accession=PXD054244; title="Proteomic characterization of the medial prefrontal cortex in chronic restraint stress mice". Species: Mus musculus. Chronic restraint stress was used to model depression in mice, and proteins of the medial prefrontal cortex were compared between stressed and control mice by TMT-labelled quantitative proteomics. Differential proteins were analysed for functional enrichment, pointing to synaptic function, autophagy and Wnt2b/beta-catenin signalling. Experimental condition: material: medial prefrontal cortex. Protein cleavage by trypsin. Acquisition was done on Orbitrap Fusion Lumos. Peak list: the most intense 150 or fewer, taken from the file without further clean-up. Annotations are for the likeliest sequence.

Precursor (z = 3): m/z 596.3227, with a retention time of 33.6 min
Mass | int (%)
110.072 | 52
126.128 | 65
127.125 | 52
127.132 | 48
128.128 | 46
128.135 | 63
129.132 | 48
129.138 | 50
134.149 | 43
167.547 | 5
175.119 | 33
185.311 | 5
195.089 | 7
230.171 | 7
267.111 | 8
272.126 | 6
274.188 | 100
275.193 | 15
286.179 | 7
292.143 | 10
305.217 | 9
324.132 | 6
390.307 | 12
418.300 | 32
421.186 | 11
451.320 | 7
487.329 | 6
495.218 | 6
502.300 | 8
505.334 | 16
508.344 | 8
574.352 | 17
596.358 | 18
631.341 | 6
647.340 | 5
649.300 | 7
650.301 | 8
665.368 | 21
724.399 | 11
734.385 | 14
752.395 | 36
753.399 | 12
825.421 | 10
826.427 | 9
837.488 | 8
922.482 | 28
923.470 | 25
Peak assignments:
274.188,y2
126.128,tag reporter
128.135,tag reporter
127.125,tag reporter
110.072,imm(H)
129.138,tag reporter
127.132,tag reporter
129.132,tag reporter
128.128,tag reporter
134.149,tag reporter
752.395,b4
175.119,y1
418.300,b1
922.482,y8
665.368,b3
505.334,b2
275.193,y2+i
734.385,b4-H2O
753.399,b4+i
390.307,a1
724.399,a4
421.186,internal PGHE
825.421,y7
292.143,internal PGH
305.217,whole tag
826.427,y7+i
502.300,y4
267.111,internal HE
195.089,internal GH
649.300,internal PGHELD
487.329,b2-H2O
631.341,y5
495.218,internal HELD
324.132,internal GHE
Assignment: (+304.21)-LSC(+57.02)SLPGHELDVR
Conf.: very high, 99%
Elemental formula: C70[13C]7H128N20[15N]2O24S
Calculated monoisotopic mass: 1785.9368 Da
Error: +5.3 ppm
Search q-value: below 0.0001
Protein: Phospholipase A-2-activating protein (Plaa, P27612)
Residues whose order the peaks leave open: G7-H8, L10-D11